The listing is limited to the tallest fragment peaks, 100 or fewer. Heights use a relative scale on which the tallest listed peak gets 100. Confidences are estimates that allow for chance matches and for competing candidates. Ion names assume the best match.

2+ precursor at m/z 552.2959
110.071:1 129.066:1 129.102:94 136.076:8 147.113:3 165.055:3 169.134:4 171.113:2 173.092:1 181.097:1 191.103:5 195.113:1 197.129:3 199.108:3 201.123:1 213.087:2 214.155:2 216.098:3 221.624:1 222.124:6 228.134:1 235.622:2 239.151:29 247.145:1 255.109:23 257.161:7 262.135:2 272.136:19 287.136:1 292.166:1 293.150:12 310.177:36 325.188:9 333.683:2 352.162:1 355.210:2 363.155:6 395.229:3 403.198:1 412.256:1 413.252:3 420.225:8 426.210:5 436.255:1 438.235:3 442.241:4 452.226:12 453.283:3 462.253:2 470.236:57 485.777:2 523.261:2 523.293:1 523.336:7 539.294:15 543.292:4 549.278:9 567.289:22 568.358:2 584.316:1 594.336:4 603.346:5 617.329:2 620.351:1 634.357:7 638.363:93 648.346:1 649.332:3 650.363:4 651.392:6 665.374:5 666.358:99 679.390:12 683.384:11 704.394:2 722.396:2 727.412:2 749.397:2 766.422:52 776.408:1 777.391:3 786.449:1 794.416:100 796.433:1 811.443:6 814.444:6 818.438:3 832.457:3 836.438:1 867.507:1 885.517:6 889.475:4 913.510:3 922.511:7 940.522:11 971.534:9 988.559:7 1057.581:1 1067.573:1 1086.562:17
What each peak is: 310.177 is y2+, 438.235 is y3+, 634.357 is y5+, 832.457 is y7+, 988.559 is y8+, 272.136 is b2+, 470.236 is b4+, 235.622 is b4++, 567.289 is b5+, 666.358 is b6+, 333.683 is b6++, 794.416 is b7+, 922.511 is b8+, 292.166 is y2-H2O+, 293.150 is y2-NH3+, 420.225 is y3-H2O+, 617.329 is y5-NH3+, 814.444 is y7-H2O+, 971.534 is y8-NH3+, 485.777 is y8-H2O++, 255.109 is b2-NH3+, 352.162 is b3-NH3+, 452.226 is b4-H2O+, 549.278 is b5-H2O+, 648.346 is b6-H2O+, 649.332 is b6-NH3+, 776.408 is b7-H2O+, 777.391 is b7-NH3+, 442.241 is a4+, 539.294 is a5+, 638.363 is a6+, 766.422 is a7+, 543.292 is prec-H2O++, 169.134 is internal PV-CO, 171.113 is internal PT-CO, 181.097 is internal PT-H2O, 197.129 is internal PV, 199.108 is internal PT, 228.134 is internal VQ, 257.161 is internal QK, 325.188 is internal PVQ, 355.210 is internal RPT, 395.229 is internal PTPV, 453.283 is internal PVQK, 136.076 is imm Y
Proposed peptide: DRPTPVQKY (0.99)
Modified residues: none | Elemental formula: C49H78N14O15 | Theoretical neutral mass: 1102.5771 Da | Precursor error: +0.1 ppm | Bonds covered: 7 of 8 | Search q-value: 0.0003 | Protein match: ATP-dependent RNA helicase laf-1 (laf-1, D0PV95) | Residues: 252-260 | Taxon: Caenorhabditis elegans

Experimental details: Species sampled: Caenorhabditis elegans. Experimental condition: strain: syp-4::ha(ie29); gfp::cosa-1(meIs8); genotype: HA-tagged SYP-4, GFP-tagged COSA-1; material: meiotic nuclei from germline; time: young adult (48 hours after L1); medium: peptone-enriched nematode growth medium with E. coli OP50; treatment: bait: anti-HA antibody (SYP-4::HA); extract: anti-HA immunoprecipitation, in-gel digestion. Digestion protease: chymotrypsin.